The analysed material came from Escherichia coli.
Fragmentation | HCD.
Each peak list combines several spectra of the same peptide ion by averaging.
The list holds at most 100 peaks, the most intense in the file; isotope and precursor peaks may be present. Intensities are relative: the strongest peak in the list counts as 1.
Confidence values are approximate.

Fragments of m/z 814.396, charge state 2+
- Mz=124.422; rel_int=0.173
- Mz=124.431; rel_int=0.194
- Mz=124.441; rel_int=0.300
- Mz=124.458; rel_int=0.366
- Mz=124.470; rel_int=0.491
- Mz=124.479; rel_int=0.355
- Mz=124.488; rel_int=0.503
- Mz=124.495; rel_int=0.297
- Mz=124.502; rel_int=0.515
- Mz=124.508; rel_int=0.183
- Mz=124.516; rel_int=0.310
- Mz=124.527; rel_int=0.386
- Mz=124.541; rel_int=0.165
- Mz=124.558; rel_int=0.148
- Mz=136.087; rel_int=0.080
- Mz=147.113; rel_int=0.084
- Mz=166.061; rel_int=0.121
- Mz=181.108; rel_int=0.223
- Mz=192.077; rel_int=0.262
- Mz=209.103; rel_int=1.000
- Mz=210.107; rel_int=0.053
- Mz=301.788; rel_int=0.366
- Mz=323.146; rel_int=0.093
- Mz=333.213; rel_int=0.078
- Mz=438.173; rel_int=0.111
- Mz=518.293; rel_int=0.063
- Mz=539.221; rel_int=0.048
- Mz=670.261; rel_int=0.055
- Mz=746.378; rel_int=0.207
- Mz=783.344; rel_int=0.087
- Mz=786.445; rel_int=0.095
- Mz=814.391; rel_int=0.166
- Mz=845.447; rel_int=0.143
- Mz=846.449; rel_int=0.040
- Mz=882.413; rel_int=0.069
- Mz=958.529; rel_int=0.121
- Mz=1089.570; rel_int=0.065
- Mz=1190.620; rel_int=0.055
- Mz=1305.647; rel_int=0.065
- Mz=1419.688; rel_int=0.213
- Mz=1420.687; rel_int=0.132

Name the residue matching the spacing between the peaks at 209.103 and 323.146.
The gap amounts to 114.043; the matching residue is asparagine (N) at residue mass 114.043.

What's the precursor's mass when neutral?
1626.777 Da, which is the difference m/z − 1.00728 multiplied by 2.

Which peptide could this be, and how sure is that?
AHNDTMLVNNGQSVK (prob. 99%)

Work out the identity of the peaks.
b2+ = 209.103, a2+ = 181.108, y13+ = 1419.688, y7+ = 746.378, prec++ = 814.391, y8+ = 845.447, y13+ isotope = 1420.687, y9+ = 958.529, b4+ = 438.173, b3+ = 323.146, b7+ = 783.344, y1+ = 147.113, y3+ = 333.213, b8+ = 882.413, y10+ = 1089.570, y12+ = 1305.647, y5+ = 518.293, b6+ = 670.261, y11+ = 1190.620, b2+ isotope = 210.107, b5+ = 539.221, y8+ isotope = 846.449

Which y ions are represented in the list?
y1, y3, y5, y7, y8, y9, y10, y11, y12 and y13.

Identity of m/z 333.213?
The m/z 333.213 peak is y3+, meaning the last 3 residues (SVK), charge 1+.

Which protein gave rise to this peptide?
Uncharacterized lipoprotein YgeR (ygeR, Q46798), residues 193 to 207.